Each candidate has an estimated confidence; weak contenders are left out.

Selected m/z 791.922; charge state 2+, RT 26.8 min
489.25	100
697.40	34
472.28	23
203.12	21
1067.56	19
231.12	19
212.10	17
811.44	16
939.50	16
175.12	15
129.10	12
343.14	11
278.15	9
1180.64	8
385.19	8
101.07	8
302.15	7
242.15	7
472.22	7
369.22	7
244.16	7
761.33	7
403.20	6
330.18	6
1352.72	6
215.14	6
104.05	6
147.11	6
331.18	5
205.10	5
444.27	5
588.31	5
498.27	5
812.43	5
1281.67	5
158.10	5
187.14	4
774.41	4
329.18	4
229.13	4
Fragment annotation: 101.07 immonium Q; 104.05 immonium M; 175.12 y1; 187.14 int(TL-28); 203.12 a2; 212.10 int(NP); 215.14 int(TL); 231.12 b2; 242.15 int(LQ); 302.15 b3; 385.19 b4-18; 403.20 b4; 472.28 y4; 498.27 b5-18; 697.40 y6; 811.44 y7; 939.50 y8; 1067.56 y9; 1180.64 y10; 1281.67 y11; 1352.72 y12
Top hit: MVATLQQNPQPSIR
Posterior probability: 99%
Modified residues: none; Elemental formula: C67H115N21O21S; Calculated monoisotopic mass: 1581.8297 Da; Intensity explained: 55%; Backbone bonds with an ion: 9 of 13; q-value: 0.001; From protein: CCR4-NOT transcription complex subunit 9 (PCOR1329_LOCUS30289, A0ABN9SK99)

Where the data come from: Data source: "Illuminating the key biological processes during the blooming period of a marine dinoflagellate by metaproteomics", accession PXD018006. Material from Prorocentrum donghaiense was analysed. The sample: material: cells (field phytoplankton); setting: coastal sea, dinoflagellate bloom area; extract: tryptic peptides, high-pH reversed-phase fraction. Digestion was done with trypsin. Spectra were recorded on Q Exactive HF using HCD fragmentation.